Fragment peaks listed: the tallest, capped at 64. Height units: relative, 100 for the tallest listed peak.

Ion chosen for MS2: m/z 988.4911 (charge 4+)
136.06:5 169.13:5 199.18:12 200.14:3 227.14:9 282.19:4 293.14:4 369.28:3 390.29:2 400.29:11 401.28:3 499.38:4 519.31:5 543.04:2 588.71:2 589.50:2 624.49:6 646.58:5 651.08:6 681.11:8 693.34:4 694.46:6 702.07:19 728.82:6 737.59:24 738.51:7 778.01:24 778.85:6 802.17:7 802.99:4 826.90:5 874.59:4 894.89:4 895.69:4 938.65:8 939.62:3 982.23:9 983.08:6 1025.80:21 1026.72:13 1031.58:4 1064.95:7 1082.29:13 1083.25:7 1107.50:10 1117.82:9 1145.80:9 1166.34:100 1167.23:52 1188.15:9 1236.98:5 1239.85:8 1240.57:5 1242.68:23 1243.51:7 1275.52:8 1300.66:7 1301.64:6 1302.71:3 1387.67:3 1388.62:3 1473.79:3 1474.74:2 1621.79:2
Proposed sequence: LLYEIQNRDEQAFPALSSSSVSQSPSQNSNACVPRK
How sure: 0.99
Modified residues: none
Formula: C167H268N50O59S
Bond coverage: 16 of 35
From protein: OTU domain-containing protein 4 (Otud4, B2RRE7)
Location: 457-492
Precursor neutral mass: 3949.935 Da
Residues whose order the peaks leave open: Q6-D9, E10-Q11, A15-L16, S19-Q23, P25-C32, P34-K36
Explained peaks:
136.06 5 immonium Y
169.13 5 ?
199.18 12 a2
200.14 3 ?
227.14 9 b2
282.19 4 ?
293.14 4 ?
369.28 3 ?
390.29 2 b3
400.29 11 y3
401.28 3 y3 13C
499.38 4 y4
519.31 5 b4
543.04 2 ?
588.71 2 ?
589.50 2 ?
624.49 6 ?
646.58 5 ?
651.08 6 y12++
681.11 8 ?
693.34 4 ?
694.46 6 y13++
702.07 19 b11++
728.82 6 ?
737.59 24 b12++
738.51 7 ?
778.01 24 y23+++
778.85 6 ?
802.17 7 ?
802.99 4 ?
826.90 5 y24+++
874.59 4 ?
894.89 4 ?
895.69 4 ?
938.65 8 y18++
939.62 3 ?
982.23 9 y19++
983.08 6 ?
1025.80 21 y20++
1026.72 13 ?
1031.58 4 ?
1064.95 7 ?
1082.29 13 y21++ or b19++
1083.25 7 ?
1107.50 10 y31+++
1117.82 9 y22++
1145.80 9 b9
1166.34 100 y23++
1167.23 52 ?
1188.15 9 y33+++
1236.98 5 ?
1239.85 8 y24++
1240.57 5 ?
1242.68 23 y34+++
1243.51 7 ?
1275.52 8 y25++
1300.66 7 y12
1301.64 6 y12 13C
1302.71 3 ?
1387.67 3 y13
1388.62 3 y13 13C
1473.79 3 b12
1474.74 2 b12 13C
1621.79 2 ?

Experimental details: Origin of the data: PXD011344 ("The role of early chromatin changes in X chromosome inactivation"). Sample species: Mus musculus. Sample conditions: strain: TX1072 female embryonic stem cell line or derived clone; material: embryonic stem cell nuclear extract; extract: anti-FLAG immunoprecipitation, on-bead digest. Digestion protease: trypsin. How were the spectra acquired? On Orbitrap Fusion, using HCD. MS2 resolution: low (0.5 m/z tolerance).